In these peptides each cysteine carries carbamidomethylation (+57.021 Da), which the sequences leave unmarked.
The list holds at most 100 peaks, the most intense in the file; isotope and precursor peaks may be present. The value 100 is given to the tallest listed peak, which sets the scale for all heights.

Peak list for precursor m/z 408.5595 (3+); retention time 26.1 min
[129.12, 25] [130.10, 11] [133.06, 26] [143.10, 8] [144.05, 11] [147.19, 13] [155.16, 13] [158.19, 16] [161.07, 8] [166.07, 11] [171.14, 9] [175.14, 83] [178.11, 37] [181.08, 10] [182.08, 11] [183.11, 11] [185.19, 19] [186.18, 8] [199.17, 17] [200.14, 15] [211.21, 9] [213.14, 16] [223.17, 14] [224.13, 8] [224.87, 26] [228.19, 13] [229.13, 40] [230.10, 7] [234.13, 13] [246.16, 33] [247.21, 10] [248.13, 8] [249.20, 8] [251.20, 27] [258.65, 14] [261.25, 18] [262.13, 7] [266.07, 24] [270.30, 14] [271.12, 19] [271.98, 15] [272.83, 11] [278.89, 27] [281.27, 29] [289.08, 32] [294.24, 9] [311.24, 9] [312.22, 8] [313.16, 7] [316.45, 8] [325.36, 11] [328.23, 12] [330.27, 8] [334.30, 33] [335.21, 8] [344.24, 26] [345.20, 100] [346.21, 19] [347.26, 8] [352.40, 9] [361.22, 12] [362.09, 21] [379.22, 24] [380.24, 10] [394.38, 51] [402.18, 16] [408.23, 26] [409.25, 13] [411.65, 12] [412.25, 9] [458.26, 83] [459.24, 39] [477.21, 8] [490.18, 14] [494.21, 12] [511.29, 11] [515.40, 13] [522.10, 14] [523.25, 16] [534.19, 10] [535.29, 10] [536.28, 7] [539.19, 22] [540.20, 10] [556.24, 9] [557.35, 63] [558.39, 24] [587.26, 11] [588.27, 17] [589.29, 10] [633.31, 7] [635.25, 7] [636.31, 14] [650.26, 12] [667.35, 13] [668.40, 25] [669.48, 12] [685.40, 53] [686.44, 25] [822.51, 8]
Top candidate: CQLHQVIVAR, probability 0.99
Calculated mass: 1222.6605 Da
Error: -3.1 ppm
Backbone bonds with an ion: 8 of 9
Source protein: Calpain-2 catalytic subunit (CAPN2, P17655)
Location: 640-649
Measured neutral mass: 1222.657 Da
Residues the ladder does not order: C1-Q2
Peaks accounted for: y1 (175.14), y2 (246.16), y3 (345.20), y4 (458.26), y5 (557.35), y6 (685.40), y7 (822.51), b2 (289.08), b3 (402.18), b4 (539.19), b5 (667.35), b5^2 (334.30), y2-NH3 (229.13), a1 (133.06), b4 M+1 (540.20), y5 M+1 (558.39), y6 M+1 (686.44)

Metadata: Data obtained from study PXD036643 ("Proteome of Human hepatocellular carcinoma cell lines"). The sample is from Homo sapiens. The sample: run type: fraction series; strain: HCCLM3; material: cultured cells; health: hepatocellular carcinoma; medium: DMEM with 10% fetal bovine serum; extract: whole-cell lysate tryptic peptides, high-pH reversed-phase fractionated; fraction: 5. Digestion was done with trypsin. Acquisition: HCD on Q Exactive HF. Fragment tolerance: 0.5 m/z.